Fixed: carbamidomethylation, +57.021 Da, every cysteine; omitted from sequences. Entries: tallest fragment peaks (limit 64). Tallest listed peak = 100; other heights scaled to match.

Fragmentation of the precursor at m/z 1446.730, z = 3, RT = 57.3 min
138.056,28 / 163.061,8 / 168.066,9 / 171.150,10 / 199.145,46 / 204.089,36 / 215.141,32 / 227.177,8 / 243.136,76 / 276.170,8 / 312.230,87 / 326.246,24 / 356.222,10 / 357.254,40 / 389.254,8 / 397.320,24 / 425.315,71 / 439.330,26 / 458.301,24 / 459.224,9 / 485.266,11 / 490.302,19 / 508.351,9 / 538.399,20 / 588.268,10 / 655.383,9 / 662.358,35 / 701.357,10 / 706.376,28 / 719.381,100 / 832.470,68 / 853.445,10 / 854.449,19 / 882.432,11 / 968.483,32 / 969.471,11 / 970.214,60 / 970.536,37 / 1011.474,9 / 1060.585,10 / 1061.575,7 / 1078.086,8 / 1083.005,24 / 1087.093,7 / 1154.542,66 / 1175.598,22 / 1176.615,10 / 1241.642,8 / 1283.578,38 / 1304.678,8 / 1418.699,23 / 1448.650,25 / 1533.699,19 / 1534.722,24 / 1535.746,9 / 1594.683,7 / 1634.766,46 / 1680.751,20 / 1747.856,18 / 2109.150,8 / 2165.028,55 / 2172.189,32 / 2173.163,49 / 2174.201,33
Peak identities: 276.170 y2; 389.254 y3; 490.302 y4; 706.376 y6; 853.445 y7; 968.483 y8; 1154.542 y10; 1283.578 y11; 1680.751 y14; 2165.028 y18; 1083.005 y18^2+; 2174.201 b18; 832.470 b14-H2O^2+; 356.222 int(IEI); 485.266 int(IEIE)
Possible peptides:
1) (ac)-RREVEKAKRALSSQHQARIEIESFYEGEDFSETLTR (probable)
Formula: C186H297N57O63
Bond coverage: 10 of 35
Protein's organism: Homo sapiens
Precursor neutral mass: 4337.168 Da
Order not shown by the fragments: R1-R18, I19-E22, S23-Y25, G27-E28, S31-E32, T35-R36

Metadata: The biological source of the sample is Homo sapiens. Dissociation method: HCD.